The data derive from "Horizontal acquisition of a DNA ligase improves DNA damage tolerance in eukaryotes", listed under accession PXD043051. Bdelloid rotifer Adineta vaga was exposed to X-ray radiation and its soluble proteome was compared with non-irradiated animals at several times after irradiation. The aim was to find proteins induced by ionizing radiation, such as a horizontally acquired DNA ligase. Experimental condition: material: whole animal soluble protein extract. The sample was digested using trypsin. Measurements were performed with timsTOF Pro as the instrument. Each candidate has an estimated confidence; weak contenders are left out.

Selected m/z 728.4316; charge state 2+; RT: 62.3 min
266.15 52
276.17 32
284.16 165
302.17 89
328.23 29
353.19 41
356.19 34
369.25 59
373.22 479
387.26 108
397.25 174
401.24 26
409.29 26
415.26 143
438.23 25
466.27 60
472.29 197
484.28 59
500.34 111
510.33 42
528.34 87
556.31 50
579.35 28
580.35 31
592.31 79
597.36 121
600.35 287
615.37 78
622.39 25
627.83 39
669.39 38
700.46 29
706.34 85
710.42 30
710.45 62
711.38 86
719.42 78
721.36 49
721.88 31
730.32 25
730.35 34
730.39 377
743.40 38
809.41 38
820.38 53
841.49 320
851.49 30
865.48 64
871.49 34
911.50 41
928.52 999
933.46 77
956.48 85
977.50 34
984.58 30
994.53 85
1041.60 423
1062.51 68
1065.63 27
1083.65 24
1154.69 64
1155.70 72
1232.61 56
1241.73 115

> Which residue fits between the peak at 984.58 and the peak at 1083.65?
The spacing of 99.07 matches valine (V), whose residue mass is 99.07.

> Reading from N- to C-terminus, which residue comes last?
Arginine, R.

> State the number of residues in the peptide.
13 residues.

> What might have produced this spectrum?
1) LTSLLSLQQVPTR - almost certain, 99%

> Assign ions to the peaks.
928.52,y8
373.22,y3
1041.60,y9
841.49,y7
600.35,y5
472.29,y4
397.25,b4-18
284.16,b3-18
415.26,b4
597.36,b6-18
1241.73,y11
500.34,a5
387.26,a4
302.17,b3
528.34,b5
711.38,y6-17
719.42,parent-18(2+)
615.37,b6
1155.70,y10 13C
1154.69,y10
710.45,b7-18
510.33,b5-18
911.50,y8-17
356.19,y3-17
276.17,y2
984.58,b9
1065.63,b10-18
401.24,internal SLLS
1083.65,b10

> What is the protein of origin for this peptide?
Eukaryotic translation initiation factor 3 subunit A (BJG266_LOCUS3009, A0A813QP23, Adineta steineri), residues 353 to 365; it is shared, with other genes numbering 5.

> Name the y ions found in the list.
y2, y3, y4, y5, y7, y8, y9, y10 and y11.